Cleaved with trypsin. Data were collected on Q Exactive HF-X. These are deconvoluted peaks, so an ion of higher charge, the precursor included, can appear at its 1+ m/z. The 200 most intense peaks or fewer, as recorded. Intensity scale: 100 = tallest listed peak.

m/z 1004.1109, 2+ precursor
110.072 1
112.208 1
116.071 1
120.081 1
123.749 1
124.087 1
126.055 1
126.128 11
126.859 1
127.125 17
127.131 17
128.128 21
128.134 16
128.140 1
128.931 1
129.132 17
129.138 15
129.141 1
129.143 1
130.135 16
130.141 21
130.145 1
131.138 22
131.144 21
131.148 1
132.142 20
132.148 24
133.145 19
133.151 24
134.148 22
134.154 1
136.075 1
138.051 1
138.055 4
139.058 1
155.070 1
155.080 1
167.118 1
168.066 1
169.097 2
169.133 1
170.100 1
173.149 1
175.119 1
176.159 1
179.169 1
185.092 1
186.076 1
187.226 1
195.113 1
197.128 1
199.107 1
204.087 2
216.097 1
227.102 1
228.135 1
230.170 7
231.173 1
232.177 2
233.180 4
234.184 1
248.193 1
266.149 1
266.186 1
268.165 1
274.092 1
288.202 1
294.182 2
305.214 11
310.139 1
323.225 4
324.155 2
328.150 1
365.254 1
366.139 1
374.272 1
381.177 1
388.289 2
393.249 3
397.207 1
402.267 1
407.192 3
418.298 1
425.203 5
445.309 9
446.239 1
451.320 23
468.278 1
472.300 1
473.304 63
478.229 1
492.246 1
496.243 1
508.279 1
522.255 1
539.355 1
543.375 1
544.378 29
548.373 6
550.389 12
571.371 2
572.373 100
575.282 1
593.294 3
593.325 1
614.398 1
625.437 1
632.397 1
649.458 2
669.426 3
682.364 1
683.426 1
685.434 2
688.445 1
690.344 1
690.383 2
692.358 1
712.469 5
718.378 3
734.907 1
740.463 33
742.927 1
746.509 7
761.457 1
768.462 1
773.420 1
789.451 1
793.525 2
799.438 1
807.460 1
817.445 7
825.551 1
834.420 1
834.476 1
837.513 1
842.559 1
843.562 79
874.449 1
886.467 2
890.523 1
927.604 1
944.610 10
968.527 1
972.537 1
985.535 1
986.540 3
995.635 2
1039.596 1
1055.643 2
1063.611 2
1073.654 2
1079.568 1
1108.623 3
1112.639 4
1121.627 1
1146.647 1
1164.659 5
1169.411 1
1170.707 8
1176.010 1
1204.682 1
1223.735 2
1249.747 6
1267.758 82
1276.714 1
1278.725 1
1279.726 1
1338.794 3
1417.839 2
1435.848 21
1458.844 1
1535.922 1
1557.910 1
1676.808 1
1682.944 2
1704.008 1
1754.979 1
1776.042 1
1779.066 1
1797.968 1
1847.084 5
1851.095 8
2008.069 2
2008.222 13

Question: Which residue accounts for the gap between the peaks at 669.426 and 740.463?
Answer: The observed gap, 71.037, agrees with the residue mass of alanine (A), 71.037.

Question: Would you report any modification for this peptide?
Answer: Yes, the following: a TMTpro tag on the N-terminus and a TMTpro tag on K14.

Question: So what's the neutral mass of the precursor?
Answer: Computed: 2006.207 Da. Method: (m/z − 1.00728) × 2.

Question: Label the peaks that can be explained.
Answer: 451.320 -> y1 +K[TMTpro], 550.389 -> y2 +V, 649.458 -> y3 +V, 746.509 -> y4 +P, 843.562 -> y5 +P, 944.610 -> y6 +T, 1073.654 -> y7 +E, 1170.707 -> y8 +P, 1267.758 -> y9 +P, 1338.794 -> y10 +A, 1435.848 -> y11 +P, 402.267 -> b1 +[TMTpro]-P, 473.304 -> b2 +A, 572.373 -> b3 +V, 669.426 -> b4 +P, 740.463 -> b5 +A, 837.513 -> b6 +P, 1063.611 -> b8 +PE, 1164.659 -> b9 +T, 1055.643 -> y7-H2O, 1249.747 -> y9-H2O, 1417.839 -> y11-H2O, 1146.647 -> b9-H2O, 374.272 -> a1, 445.309 -> a2, 544.378 -> a3, 712.469 -> a5, 167.118 -> int. PP-CO, 169.097 -> int. PA, 169.133 -> int. VP-CO, 195.113 -> int. PP, 197.128 -> int. VP, 199.107 -> int. TP, 227.102 -> int. PE, 266.149 -> int. PAP, 268.165 -> int. AVP, 294.182 -> int. PPV, 310.139 -> int. PET-H2O, 324.155 -> int. PPE, 328.150 -> int. PET, 393.249 -> int. PPVV, 425.203 -> int. PPET, 492.246 -> int. PAPPE, 522.255 -> int. PPETP, 593.294 -> int. PAPPET, 305.214 -> tag ion, 126.128 -> reporter, 127.125 -> reporter, 127.131 -> reporter, 128.128 -> reporter, 128.134 -> reporter, 128.140 -> reporter, 129.132 -> reporter, 129.138 -> reporter, 129.141 -> reporter, 129.143 -> reporter, 130.135 -> reporter, 130.141 -> reporter, 130.145 -> reporter, 131.138 -> reporter, 131.144 -> reporter, 131.148 -> reporter, 132.142 -> reporter, 132.148 -> reporter, 133.145 -> reporter, 133.151 -> reporter, 134.148 -> reporter, 134.154 -> reporter, 170.100 -> int. PA iso1

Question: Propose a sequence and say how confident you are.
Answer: [TMTpro]-PAVPAPPETPPVVK[TMTpro], probability 99%

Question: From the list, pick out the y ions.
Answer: y1, y2, y3, y4, y5, y6, y7, y8, y9, y10 and y11.

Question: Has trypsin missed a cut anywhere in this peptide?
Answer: There are none.

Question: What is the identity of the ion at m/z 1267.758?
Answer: m/z 1267.758 is identified as y9, representing the last 9 residues (PPETPPVVK), charge 1+.